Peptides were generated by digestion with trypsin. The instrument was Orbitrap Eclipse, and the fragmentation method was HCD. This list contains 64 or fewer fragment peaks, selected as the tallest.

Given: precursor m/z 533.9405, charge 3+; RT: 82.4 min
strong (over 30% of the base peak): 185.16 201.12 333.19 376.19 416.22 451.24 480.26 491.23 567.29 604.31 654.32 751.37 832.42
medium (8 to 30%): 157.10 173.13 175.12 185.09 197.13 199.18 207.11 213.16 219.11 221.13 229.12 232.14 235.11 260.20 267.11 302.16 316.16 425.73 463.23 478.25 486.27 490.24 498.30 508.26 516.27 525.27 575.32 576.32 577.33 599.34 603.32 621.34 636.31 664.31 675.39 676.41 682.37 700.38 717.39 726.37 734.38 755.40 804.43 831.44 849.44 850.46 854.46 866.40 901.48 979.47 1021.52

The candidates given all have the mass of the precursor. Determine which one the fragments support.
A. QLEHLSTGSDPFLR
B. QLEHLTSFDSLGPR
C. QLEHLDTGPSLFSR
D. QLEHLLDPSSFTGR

D, QLEHLLDPSSFTGR. A count of matched b and y ions gives 6 for A, 6 for B, 5 for C and 14 for D.

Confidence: almost certain
Peak identities:
175.12  y1
232.14  y2
333.19  y3
480.26  y4
567.29  y5
654.32  y6
751.37  y7
376.19  y7²⁺
866.40  y8
979.47  y9
490.24  y9²⁺
508.26  b4
621.34  b5
849.44  b7
316.16  y3-NH3
463.23  y4-NH3
636.31  y6-H2O
491.23  b4-NH3
603.32  b5-H2O
604.31  b5-NH3
302.16  b5-H2O²⁺
717.39  b6-NH3
831.44  b7-H2O
832.42  b7-NH3
416.22  b7-H2O²⁺
157.10  internal-PS-CO
185.09  internal-PS
201.12  internal-LD-CO
207.11  internal-SF-CO
229.12  internal-LD
235.11  internal-SF
267.11  internal-EH